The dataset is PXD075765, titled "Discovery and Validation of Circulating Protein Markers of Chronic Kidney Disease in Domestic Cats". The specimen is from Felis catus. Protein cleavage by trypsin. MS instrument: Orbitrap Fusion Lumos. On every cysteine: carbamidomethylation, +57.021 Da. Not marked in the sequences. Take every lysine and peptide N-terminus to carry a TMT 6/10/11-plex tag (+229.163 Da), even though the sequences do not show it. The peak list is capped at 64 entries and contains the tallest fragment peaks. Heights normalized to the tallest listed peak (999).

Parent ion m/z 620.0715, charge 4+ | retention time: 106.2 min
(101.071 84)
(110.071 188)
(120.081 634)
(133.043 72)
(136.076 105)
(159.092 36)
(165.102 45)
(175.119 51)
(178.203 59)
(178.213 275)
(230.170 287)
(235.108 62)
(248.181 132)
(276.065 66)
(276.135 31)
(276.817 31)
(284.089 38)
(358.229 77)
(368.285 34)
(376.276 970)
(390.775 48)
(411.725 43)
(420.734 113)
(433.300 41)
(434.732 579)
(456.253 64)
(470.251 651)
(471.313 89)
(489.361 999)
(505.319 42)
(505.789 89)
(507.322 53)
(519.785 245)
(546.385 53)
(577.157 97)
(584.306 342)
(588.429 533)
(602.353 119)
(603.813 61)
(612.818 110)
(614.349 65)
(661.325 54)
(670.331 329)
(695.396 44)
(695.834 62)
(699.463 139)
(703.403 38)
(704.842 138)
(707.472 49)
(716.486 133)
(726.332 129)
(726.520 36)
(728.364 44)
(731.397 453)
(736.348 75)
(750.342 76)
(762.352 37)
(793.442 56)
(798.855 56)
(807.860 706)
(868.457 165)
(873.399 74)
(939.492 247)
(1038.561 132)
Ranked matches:
1. QLMEHAVEGDCDFQVLK (confident)
PTMs: only the fixed ones | Elemental formula: C102[13C]8H175N25[15N]2O33S2 | Calculated monoisotopic mass: 2476.2496 Da | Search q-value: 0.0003 | Species: Felis catus | Order taken from the database: none
Interpreted peaks:
101.071	immonium Q
110.071	immonium H
120.081	immonium F
133.043	immonium C(cam)
230.170	cleaved tag
276.065	internal DC
276.135	internal FQ
358.229	b1
376.276	y1
434.732	b5 2+
470.251	b6 2+
471.313	b2
489.361	y2
519.785	b7 2+
584.306	b8 2+
588.429	y3
602.353	b3
603.813	b9-H2O 2+
612.818	b9 2+
661.325	b10-H2O 2+
670.331	b10 2+
699.463	y4-NH3
703.403	a4
716.486	y4
731.397	b4
750.342	b11 2+
798.855	b12-H2O 2+
807.860	b12 2+
868.457	b5
939.492	b6
1038.561	b7